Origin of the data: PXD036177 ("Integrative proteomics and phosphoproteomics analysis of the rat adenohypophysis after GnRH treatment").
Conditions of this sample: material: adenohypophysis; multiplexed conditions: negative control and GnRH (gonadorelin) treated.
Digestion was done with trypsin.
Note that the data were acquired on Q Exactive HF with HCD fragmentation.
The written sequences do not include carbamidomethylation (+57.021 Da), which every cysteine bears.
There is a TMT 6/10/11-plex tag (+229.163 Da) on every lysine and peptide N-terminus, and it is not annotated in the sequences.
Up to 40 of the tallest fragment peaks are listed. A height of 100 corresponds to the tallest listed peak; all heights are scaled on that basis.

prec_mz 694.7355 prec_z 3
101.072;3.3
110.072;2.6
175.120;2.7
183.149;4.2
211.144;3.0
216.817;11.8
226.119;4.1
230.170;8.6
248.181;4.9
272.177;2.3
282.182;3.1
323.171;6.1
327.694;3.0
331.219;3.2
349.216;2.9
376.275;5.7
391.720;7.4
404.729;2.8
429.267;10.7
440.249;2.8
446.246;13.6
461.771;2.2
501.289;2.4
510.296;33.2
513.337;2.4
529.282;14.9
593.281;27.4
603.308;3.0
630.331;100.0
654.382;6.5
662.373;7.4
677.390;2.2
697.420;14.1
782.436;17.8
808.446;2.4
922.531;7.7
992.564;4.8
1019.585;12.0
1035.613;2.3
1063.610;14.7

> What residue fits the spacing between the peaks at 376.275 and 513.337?
Measured gap 137.062 versus residue mass 137.059: a match to histidine (H).

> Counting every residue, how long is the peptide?
A total of 15 residues.

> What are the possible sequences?
AQPQQPLAPPQPSHK
Assignment confidence: 99%

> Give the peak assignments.
Q immonium: 101.072
H immonium: 110.072
tag ion: 230.170
int PLA: 282.182
int PPQ: 323.171
y4^2+: 349.216
y1: 376.275
y5-NH3^2+: 404.729
b2: 429.267
y6^2+: 461.771
y7-H2O^2+: 501.289
y7^2+: 510.296
y2: 513.337
b4: 654.382
y4: 697.420
b5: 782.436
y5-NH3: 808.446
y6: 922.531
b7: 992.564
y7: 1019.585
a8: 1035.613
b8: 1063.610

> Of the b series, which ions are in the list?
b2, b4, b5, b7 and b8.

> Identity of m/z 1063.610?
Peak at m/z 1063.610, assigned b8: the first 8 residues (AQPQQPLA), charge 1+.

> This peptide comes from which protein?
Rap guanine nucleotide exchange factor 2 (Rapgef2, F1M386), residues 1034 to 1048.